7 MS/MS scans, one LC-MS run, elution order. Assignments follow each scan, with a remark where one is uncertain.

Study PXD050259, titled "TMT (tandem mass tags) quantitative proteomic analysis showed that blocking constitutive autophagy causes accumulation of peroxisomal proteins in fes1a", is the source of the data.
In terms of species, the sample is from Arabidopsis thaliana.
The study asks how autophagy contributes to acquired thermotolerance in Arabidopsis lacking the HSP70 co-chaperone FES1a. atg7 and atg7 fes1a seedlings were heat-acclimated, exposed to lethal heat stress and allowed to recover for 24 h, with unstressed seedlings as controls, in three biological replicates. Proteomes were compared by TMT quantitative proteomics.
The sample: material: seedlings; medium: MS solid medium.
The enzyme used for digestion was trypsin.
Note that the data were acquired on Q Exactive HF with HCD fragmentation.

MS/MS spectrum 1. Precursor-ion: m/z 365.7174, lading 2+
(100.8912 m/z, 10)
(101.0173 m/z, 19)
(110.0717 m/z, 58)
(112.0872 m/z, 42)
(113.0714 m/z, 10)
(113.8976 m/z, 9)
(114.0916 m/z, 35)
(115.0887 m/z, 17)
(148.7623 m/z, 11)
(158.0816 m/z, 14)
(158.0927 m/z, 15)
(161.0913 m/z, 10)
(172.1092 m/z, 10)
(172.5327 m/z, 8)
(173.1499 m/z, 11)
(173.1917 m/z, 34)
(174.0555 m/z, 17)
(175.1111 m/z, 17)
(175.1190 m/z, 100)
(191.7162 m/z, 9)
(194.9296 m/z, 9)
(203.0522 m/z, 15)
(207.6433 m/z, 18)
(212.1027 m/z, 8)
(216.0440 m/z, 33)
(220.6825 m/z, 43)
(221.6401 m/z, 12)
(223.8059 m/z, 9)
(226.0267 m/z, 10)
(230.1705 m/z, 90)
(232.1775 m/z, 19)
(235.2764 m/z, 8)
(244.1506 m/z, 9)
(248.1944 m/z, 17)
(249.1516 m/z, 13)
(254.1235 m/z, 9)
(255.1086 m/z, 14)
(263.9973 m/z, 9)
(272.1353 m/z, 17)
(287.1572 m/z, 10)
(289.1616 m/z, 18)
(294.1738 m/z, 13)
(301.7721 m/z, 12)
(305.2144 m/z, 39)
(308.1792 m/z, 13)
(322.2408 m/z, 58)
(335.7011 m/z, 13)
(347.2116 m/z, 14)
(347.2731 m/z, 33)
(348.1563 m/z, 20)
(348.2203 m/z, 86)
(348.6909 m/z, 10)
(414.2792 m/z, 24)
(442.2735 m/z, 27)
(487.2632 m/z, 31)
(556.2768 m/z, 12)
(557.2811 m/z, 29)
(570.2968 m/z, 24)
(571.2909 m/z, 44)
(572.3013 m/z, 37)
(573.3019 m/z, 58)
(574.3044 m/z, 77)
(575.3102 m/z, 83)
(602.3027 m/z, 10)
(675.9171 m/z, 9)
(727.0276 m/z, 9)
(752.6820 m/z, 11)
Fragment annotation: no ion series assigned
Peptide candidates: no confident match

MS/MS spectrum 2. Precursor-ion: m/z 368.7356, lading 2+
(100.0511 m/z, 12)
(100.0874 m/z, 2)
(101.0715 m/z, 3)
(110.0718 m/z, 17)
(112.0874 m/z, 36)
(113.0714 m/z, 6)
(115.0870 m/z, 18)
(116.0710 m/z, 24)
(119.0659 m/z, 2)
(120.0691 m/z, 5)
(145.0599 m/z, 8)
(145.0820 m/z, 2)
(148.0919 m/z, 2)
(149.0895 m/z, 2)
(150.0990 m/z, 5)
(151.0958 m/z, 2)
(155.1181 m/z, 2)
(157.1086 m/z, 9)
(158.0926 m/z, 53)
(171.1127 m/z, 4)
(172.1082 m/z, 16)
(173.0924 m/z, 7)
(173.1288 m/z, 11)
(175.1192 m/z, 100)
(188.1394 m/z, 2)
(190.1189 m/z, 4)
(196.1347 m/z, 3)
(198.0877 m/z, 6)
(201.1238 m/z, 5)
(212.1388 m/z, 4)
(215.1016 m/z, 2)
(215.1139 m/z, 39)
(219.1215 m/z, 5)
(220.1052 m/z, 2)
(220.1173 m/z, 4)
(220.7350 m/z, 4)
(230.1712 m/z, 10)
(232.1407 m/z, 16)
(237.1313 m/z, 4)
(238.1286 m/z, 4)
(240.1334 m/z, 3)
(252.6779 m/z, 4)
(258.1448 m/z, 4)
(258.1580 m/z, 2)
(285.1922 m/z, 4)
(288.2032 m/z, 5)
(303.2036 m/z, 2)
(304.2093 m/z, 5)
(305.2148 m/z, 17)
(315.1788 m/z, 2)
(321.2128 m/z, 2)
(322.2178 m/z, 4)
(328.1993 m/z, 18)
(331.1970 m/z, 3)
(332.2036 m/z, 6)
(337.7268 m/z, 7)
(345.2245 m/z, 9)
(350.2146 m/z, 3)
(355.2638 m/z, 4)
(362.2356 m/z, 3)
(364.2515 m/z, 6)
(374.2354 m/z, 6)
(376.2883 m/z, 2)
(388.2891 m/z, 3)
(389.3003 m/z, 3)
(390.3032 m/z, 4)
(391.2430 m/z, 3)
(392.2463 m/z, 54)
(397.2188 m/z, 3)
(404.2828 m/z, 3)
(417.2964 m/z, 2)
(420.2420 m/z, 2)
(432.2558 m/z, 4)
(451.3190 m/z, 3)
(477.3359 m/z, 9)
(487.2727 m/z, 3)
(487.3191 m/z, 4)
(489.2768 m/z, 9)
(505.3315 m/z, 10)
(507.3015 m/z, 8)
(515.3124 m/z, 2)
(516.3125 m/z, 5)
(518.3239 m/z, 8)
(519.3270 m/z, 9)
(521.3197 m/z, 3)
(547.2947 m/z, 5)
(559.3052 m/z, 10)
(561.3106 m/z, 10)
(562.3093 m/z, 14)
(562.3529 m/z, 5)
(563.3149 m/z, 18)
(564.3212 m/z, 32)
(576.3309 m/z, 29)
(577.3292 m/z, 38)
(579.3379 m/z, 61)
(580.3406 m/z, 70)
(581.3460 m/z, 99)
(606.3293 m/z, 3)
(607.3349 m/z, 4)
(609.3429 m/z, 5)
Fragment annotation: no ion series assigned
Peptide candidates: unassigned

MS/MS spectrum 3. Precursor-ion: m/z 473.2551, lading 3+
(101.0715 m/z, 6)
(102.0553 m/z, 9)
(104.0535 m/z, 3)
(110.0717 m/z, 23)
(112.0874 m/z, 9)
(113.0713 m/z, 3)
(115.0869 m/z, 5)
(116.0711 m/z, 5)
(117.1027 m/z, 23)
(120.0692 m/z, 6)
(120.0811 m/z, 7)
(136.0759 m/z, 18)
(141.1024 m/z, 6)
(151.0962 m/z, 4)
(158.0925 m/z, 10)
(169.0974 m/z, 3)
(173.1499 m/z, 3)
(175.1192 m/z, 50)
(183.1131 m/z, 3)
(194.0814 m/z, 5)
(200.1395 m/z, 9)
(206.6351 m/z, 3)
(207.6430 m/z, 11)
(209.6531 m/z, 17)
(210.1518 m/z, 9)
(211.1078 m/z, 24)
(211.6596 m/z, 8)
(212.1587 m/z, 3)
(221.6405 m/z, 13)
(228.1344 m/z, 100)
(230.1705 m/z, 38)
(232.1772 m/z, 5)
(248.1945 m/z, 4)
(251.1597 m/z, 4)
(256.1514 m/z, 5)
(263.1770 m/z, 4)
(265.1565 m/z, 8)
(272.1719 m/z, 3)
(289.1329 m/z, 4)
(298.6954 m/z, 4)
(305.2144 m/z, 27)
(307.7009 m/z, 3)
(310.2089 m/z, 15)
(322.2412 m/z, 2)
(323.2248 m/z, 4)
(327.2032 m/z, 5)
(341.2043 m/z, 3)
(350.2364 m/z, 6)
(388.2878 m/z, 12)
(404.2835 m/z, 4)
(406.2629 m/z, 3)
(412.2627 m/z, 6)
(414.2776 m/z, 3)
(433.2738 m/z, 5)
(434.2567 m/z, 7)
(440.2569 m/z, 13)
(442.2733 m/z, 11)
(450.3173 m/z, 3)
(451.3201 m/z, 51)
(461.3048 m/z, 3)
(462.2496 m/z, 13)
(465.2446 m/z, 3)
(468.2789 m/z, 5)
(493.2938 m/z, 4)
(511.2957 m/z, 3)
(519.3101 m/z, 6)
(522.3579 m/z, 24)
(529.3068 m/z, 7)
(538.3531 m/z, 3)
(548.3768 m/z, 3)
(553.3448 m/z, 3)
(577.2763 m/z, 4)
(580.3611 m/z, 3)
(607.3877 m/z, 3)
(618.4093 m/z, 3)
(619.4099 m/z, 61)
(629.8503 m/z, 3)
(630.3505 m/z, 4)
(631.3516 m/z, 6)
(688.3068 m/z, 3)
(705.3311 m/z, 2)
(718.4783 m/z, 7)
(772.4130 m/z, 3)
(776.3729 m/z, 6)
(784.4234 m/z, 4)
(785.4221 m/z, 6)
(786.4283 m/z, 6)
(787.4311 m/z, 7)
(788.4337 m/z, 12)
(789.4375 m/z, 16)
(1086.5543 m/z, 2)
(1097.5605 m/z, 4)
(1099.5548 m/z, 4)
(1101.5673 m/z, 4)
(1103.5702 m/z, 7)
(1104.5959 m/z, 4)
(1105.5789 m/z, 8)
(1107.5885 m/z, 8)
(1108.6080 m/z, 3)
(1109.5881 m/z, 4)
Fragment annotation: 175.1192 y1; 462.2496 y4; 577.2763 y5; 705.3311 y6; 776.3729 y7; 442.2733 b1; 221.6405 b1++; 529.3068 b2; 265.1565 b2++; 158.0925 y1-NH3; 289.1329 y2-NH3; 688.3068 y6-NH3; 511.2957 b2-H2O; 256.1514 b2-H2O++; 414.2776 a1; 101.0715 imm Q; 104.0535 imm M; 110.0717 imm H; 112.0874 imm R-NH3; 305.2144 cleaved tag
Peptide candidates:
#1 (tmtpro)-HSLAQDGVMR (90%)

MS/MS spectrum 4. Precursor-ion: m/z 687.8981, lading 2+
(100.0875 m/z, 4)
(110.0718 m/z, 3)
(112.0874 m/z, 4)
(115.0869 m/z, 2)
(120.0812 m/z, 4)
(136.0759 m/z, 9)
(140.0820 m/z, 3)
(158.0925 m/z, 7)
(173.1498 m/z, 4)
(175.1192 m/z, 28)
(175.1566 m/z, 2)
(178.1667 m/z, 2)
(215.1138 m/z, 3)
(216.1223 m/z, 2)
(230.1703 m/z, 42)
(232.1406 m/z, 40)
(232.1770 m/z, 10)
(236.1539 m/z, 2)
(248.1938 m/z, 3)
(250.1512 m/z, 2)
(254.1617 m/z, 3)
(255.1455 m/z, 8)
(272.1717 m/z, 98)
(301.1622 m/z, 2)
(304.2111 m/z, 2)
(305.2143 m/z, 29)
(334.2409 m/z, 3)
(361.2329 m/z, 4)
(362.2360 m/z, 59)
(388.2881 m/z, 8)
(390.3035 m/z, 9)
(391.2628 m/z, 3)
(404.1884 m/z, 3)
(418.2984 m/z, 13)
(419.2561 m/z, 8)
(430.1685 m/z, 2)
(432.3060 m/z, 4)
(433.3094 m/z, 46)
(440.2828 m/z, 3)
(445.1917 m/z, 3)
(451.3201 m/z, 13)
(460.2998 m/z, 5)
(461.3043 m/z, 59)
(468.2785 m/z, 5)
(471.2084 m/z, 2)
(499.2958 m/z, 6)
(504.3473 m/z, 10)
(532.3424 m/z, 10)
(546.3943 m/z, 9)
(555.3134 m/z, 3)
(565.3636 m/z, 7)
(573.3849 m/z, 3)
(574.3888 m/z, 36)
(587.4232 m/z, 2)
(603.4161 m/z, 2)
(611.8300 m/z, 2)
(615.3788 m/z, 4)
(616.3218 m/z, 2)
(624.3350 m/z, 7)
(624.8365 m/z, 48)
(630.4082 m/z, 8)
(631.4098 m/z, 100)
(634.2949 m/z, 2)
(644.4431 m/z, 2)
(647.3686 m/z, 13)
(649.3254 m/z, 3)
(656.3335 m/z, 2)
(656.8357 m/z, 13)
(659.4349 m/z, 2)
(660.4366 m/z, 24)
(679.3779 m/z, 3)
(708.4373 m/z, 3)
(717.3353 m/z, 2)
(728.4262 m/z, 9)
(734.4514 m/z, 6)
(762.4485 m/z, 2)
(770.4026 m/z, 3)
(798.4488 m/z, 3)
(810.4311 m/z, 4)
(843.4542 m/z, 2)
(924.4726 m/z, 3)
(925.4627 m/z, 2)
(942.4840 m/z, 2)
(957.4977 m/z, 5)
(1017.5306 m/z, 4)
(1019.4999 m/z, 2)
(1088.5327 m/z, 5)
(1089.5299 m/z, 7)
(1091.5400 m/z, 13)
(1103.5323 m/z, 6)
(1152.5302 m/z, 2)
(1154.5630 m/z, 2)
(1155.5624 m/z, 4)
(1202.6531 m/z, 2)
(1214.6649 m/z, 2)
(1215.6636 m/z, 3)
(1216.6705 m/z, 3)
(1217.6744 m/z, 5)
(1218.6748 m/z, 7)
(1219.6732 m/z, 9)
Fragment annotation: no ion series assigned
Peptide candidates: no confident match

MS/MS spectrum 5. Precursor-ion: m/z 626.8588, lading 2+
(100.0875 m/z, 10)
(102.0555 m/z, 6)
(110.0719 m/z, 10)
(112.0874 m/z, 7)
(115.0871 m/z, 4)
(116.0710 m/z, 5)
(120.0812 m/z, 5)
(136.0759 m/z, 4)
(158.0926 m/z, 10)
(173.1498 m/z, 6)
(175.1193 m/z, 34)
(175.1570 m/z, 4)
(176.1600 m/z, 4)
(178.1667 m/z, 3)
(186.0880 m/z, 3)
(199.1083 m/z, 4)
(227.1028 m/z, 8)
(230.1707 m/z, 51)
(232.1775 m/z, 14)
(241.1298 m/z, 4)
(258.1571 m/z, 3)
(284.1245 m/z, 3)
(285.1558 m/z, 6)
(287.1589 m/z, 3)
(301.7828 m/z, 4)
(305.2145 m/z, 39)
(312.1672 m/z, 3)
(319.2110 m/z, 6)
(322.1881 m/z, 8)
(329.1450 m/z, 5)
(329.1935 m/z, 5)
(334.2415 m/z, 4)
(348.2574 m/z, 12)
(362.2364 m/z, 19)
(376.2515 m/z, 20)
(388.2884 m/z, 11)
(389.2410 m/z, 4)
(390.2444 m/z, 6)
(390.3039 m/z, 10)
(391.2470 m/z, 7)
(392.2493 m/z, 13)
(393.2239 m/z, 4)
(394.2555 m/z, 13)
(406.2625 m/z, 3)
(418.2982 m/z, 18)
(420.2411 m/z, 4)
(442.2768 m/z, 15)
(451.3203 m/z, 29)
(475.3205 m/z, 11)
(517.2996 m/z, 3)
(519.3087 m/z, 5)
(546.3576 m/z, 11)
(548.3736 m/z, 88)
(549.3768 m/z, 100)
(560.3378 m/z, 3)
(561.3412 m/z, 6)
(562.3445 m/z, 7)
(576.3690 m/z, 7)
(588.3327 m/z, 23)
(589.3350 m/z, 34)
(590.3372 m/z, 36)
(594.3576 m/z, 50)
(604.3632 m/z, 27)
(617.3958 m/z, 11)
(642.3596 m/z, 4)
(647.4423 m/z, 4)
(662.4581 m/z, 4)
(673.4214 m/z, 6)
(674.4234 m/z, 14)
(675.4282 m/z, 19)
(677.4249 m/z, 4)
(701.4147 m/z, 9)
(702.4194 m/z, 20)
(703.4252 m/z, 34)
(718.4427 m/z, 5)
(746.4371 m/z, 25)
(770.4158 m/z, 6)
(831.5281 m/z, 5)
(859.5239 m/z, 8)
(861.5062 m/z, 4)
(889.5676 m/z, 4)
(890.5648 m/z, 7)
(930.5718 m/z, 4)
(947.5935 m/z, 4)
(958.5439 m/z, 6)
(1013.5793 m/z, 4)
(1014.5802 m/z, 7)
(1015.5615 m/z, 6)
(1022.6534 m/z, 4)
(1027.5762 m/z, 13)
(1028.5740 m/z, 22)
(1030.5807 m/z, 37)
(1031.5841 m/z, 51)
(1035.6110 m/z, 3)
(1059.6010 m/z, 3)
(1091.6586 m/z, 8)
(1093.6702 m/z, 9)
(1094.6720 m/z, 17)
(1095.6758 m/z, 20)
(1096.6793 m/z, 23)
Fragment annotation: no ion series assigned
Peptide candidates: none found

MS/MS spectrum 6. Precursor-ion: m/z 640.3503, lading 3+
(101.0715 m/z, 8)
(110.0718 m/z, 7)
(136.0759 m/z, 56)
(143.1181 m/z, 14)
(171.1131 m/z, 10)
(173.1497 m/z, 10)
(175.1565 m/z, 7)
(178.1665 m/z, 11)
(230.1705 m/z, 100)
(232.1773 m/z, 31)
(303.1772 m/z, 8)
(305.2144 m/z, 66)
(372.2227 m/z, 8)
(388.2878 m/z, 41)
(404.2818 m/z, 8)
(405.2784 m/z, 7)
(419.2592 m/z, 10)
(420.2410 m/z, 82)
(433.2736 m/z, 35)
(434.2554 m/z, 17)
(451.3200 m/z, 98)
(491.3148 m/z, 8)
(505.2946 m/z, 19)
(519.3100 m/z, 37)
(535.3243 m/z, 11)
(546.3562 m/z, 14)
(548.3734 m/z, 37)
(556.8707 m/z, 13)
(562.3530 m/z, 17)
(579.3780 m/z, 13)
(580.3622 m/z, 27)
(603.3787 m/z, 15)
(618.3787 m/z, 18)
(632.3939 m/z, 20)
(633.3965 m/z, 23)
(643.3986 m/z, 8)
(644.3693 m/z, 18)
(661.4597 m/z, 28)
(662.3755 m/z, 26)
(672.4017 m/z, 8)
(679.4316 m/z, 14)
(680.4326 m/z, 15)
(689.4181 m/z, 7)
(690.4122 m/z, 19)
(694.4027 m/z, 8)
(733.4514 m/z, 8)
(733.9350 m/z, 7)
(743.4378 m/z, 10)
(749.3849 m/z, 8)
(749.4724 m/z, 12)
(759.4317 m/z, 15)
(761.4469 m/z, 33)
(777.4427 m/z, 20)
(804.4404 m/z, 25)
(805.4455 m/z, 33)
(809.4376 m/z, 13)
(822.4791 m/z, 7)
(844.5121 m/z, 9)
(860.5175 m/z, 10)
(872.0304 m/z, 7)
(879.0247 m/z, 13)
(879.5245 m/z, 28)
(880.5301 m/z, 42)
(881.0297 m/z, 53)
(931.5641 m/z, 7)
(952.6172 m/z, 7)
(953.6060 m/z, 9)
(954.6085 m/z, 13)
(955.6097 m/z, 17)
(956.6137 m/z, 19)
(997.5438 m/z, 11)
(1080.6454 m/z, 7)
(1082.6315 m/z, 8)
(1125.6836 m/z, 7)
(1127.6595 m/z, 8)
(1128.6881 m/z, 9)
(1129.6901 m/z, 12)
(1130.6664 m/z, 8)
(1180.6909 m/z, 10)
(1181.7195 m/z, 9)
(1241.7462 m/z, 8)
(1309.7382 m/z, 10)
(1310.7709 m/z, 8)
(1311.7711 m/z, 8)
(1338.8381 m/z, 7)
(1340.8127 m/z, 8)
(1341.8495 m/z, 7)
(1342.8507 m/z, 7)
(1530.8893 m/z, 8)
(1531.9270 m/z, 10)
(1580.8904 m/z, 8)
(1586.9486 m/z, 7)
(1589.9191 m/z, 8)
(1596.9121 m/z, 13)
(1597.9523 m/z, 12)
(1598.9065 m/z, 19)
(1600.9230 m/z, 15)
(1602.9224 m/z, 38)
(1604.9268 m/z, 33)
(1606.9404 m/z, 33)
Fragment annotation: 451.3200 y1; 579.3780 y2; 694.4027 y3; 809.4376 y4; 433.2736 b1; 546.3562 b2; 603.3787 b3; 690.4122 b4; 777.4427 b5; 562.3530 y2-NH3; 672.4017 b4-H2O; 759.4317 b5-H2O; 405.2784 a1; 101.0715 imm Q; 136.0759 imm Y; 305.2144 cleaved tag
Peptide candidates:
#1 (tmtpro)-QIGSSYGLDDQK(tmtpro) (99%)
Another precursor seems to contribute: (tmtpro)-DVLGDK(tmtpro)VEK(tmtpro), 3+, precursor 639.06. Ions: 519.3100 b2; 580.3622 y2; 632.3939 b3; 679.4316 y3; 689.4181 b4; 804.4404 b5

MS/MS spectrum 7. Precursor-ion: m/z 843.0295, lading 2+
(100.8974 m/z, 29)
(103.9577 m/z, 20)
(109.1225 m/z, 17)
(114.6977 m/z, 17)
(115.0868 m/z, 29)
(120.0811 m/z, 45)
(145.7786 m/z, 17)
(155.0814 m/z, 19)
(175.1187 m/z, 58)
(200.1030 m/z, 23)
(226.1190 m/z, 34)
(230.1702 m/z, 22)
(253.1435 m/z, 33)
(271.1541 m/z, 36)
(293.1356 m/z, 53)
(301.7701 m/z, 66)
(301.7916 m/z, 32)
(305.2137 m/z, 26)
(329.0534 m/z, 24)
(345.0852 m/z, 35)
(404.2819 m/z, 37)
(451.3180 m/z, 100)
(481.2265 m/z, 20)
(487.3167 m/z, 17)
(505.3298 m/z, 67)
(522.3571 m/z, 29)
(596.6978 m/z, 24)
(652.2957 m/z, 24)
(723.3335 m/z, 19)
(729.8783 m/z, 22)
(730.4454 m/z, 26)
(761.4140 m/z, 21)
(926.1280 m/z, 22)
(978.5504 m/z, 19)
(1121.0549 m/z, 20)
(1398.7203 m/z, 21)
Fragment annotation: no ion series assigned
Peptide candidates: no peptide assigned